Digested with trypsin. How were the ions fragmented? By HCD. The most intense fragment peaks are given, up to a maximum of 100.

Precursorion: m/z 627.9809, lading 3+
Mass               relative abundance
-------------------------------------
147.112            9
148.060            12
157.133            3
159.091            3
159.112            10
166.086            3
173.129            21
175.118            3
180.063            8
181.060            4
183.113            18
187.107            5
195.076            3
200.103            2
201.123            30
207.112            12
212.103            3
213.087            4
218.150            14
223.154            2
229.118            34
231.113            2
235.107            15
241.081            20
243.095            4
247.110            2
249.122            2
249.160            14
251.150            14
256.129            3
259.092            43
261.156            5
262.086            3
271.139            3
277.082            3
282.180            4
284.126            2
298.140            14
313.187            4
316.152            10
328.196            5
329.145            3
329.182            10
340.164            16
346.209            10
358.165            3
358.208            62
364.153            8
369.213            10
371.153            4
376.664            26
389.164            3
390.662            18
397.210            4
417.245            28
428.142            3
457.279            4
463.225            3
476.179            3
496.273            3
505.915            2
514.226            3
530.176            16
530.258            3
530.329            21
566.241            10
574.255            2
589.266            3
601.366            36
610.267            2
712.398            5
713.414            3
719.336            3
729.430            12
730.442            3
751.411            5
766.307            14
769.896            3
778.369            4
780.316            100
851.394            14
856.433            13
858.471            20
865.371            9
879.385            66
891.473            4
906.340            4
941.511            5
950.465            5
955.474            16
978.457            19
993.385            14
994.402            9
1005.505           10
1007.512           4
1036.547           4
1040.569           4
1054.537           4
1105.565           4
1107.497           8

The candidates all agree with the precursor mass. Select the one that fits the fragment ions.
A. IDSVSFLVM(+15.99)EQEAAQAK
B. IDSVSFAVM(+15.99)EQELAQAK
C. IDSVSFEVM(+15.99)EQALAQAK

Answer: C
Matched b and y ions by option: 6 for A, 7 for B and 12 for C.

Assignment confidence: 99%
Ions assigned:
147.112 → y1
201.123 → a2
218.150 → y2
229.118 → b2
271.139 → AQA internal
298.140 → b3-H2O
313.187 → QAL internal
316.152 → b3
328.196 → y3-H2O
329.145 → EQA internal
329.182 → y3-NH3
346.209 → y3
364.153 → SFE internal
389.164 → DSVS internal
397.210 → b4-H2O
417.245 → y4
476.179 → M(+15.99)EQA internal
530.329 → y5
601.366 → y6
712.398 → y7-NH3
729.430 → y7
778.369 → b7
858.471 → y8
941.511 → y9-CH4SO
1005.505 → y9
1040.569 → y10-CH4SO